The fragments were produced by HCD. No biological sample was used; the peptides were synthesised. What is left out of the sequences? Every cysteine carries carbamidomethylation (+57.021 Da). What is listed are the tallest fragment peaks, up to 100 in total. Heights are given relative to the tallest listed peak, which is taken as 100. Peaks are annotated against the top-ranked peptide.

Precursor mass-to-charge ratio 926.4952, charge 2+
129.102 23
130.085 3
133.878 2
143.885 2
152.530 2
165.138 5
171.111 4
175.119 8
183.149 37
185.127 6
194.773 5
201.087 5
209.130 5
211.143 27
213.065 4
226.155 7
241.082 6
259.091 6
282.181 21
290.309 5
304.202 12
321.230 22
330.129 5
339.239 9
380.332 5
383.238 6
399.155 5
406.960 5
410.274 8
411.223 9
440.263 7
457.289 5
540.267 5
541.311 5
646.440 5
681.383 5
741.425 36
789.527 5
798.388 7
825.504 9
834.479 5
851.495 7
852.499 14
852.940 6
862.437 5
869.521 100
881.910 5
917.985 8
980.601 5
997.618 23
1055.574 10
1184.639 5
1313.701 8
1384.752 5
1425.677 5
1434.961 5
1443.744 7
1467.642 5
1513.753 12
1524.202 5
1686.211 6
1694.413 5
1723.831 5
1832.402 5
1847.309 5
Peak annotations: y4 = 457.289, y8 = 869.521, y10 = 1055.574, y11 = 1184.639, y14 = 1513.753, b2 = 226.155, b3 = 339.239, b4 = 410.274, y1-H2O = 129.102, y1-NH3 = 130.085, y3-NH3 = 383.238, y4-NH3 = 440.263, y5-NH3 = 541.311, y8-NH3 = 852.499, y13-NH3 = 1425.677, b2-NH3 = 209.130, b3-H2O = 321.230, precursor-NH3++ = 917.985, internal PLA = 282.181, internal AEE = 330.129, internal PLAE = 411.223, internal PLAEE = 540.267
First choice: KPLAEEEADPTLTGPRK
Certainty: confident, 99%
PTMs: none | Error: +1.1 ppm | Share of listed intensity explained: 47% | Backbone bonds with an ion: 7 of 16 | Observed mass: 1850.976 Da | Stretches of unproven order: K1-P2, A8-D9, P10-T13, G14-K17